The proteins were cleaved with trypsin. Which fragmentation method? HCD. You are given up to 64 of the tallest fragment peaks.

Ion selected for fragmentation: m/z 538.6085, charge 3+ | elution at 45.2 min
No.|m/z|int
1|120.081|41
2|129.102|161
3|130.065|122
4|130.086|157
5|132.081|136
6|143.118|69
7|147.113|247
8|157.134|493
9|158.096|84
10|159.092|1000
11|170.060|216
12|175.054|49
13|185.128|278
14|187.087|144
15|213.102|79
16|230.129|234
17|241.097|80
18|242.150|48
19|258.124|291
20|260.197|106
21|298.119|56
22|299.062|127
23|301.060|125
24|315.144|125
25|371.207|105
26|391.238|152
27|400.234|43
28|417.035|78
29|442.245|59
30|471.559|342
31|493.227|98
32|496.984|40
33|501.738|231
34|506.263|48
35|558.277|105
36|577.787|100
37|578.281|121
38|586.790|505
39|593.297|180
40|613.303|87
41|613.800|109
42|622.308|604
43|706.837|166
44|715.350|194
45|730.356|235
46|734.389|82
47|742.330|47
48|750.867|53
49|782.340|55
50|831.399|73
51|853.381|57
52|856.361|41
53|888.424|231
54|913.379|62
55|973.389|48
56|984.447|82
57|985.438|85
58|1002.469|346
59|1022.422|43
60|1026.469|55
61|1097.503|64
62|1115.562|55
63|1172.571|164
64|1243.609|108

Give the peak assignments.
147.113 y1 +K, 260.197 y2 +L, 391.238 y3 +M, 506.263 y4 +D, 593.297 y5 +S, 730.356 y6 +H, 831.399 y7 +T, 888.424 y8 +G, 1002.469 y9 +N, 501.738 y9^2+, 1115.562 y10 +L, 558.277 y10^2+, 1172.571 y11 +G, 586.790 y11^2+, 1243.609 y12 +A, 622.308 y12^2+, 715.350 y13^2+ +W, 750.867 y14^2+ +A, 185.128 b2 +LA, 371.207 b3 +W, 442.245 b4 +A, 129.102 y1-H2O, 130.086 y1-NH3, 984.447 y9-H2O, 985.438 y9-NH3, 493.227 y9-NH3^2+, 577.787 y11-H2O^2+, 578.281 y11-NH3^2+, 613.303 y12-H2O^2+, 613.800 y12-NH3^2+, 706.837 y13-NH3^2+, 157.134 a2, 230.129 int(AW-CO), 242.150 int(AGL), 258.124 int(AW), 315.144 int(WAG), 159.092 W immonium

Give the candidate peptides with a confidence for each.
LAWAGLNGTHSDMLK
Confidence: firm